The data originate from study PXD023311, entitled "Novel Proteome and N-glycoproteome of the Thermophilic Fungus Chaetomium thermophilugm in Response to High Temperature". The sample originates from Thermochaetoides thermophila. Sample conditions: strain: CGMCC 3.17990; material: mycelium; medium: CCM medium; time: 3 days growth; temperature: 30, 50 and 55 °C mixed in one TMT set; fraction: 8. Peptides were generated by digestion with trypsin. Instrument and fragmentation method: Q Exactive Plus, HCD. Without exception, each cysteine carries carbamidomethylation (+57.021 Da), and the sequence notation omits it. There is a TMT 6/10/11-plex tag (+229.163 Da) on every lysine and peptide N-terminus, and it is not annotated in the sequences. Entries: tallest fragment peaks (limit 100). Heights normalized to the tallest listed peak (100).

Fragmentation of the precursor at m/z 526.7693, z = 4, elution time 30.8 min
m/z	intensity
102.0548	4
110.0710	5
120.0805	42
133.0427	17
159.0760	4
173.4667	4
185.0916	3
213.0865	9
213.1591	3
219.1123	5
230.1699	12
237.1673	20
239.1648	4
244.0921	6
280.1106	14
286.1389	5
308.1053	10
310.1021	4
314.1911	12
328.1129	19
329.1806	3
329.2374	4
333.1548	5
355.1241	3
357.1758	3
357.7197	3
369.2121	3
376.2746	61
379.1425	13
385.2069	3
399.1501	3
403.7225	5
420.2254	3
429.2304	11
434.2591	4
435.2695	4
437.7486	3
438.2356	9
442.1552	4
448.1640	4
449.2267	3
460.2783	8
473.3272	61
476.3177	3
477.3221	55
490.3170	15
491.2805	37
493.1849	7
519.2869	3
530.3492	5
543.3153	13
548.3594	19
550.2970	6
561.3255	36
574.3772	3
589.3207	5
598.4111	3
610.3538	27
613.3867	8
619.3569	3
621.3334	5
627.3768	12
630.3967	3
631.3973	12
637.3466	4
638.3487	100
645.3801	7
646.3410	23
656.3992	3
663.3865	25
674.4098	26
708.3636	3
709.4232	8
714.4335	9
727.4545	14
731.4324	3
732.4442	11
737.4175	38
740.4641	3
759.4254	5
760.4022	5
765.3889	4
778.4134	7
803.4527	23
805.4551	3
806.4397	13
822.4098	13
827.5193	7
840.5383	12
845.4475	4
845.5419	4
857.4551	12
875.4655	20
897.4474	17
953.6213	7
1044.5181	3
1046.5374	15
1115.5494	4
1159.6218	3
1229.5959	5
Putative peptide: GFGFVCFANPDDATK - 99%
Monoisotopic mass: 2103.0501 Da | Precursor error: -1.0 ppm | Intensity explained: 55% | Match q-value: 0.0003 | Species: Chaetomium thermophilum
Peak annotations:
120.0805  F immonium
133.0427  C(cam) immonium
185.0916  internal PD-CO
213.0865  internal PD
219.1123  internal FA
230.1699  whole tag
239.1648  y2^2
280.1106  internal CF-CO
308.1053  internal CF
328.1129  internal PDD
333.1548  internal FAN
376.2746  y1
379.1425  internal CFA
399.1501  internal PDDA
429.2304  y6-H2O^2
434.2591  b2
438.2356  y6^2
442.1552  internal NPDD
477.3221  y2
491.2805  b3
493.1849  internal CFAN
530.3492  y3-H2O
548.3594  y3
610.3538  a4
638.3487  b4
645.3801  y4-H2O
663.3865  y4
709.4232  a5
737.4175  b5
760.4022  y5-H2O
778.4134  y5
857.4551  y6-H2O
875.4655  y6
897.4474  b6
1044.5181  b7
1115.5494  b8
1229.5959  b9
Likely co-fragmented peptide: VMTLEAGDIVLTGTPK, 4+, precursor 526.56. Ions: b2 460.2783, y2 473.3272, b3 561.3255, y3 574.3772, y4 631.3973, b4 674.4098, y5 732.4442, b5 803.4527, b8 1046.5374, b9 1159.6218